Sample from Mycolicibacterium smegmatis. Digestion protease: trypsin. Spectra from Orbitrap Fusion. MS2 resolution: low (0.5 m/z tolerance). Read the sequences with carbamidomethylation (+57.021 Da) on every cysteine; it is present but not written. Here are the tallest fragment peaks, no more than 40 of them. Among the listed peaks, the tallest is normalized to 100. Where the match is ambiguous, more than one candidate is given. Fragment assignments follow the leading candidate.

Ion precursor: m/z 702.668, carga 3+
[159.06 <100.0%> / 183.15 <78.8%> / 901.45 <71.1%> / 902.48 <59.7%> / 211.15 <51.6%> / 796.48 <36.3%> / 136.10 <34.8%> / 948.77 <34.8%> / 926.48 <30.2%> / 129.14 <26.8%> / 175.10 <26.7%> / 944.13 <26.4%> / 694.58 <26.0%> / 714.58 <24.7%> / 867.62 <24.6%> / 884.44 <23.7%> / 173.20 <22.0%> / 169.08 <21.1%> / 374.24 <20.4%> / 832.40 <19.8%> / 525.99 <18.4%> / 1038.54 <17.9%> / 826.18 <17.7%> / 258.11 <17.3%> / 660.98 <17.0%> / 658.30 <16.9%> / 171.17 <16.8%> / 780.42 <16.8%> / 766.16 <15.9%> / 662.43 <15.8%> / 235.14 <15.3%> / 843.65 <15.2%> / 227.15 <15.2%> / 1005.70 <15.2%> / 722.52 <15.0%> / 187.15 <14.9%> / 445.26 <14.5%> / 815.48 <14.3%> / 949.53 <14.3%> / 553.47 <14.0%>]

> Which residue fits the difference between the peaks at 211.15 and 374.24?
Difference 163.09, in line with tyrosine (Y) (residue mass 163.06).

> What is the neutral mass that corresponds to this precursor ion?
Subtract 1.00728 from the m/z and multiply the result by 3: 2104.982 Da.

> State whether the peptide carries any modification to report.
No modifications to list.

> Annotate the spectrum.
y1 +R at 175.10 | y7 at 901.45 | y8 +H at 1038.54 | y12^2 at 714.58 | y16^2 at 948.77 | b2 +PL at 211.15 | b3 +Y at 374.24 | b4 +A at 445.26 | b14^2 at 780.42 | y5-NH3 at 658.30 | y7-NH3 at 884.44 | b10-H2O^2 at 525.99 | a2 at 183.15 | imm. Y at 136.10

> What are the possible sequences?
1) PLYAAYGSNMHPEQMLQR (near certain)

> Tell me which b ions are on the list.
b2, b3, b4 and b14.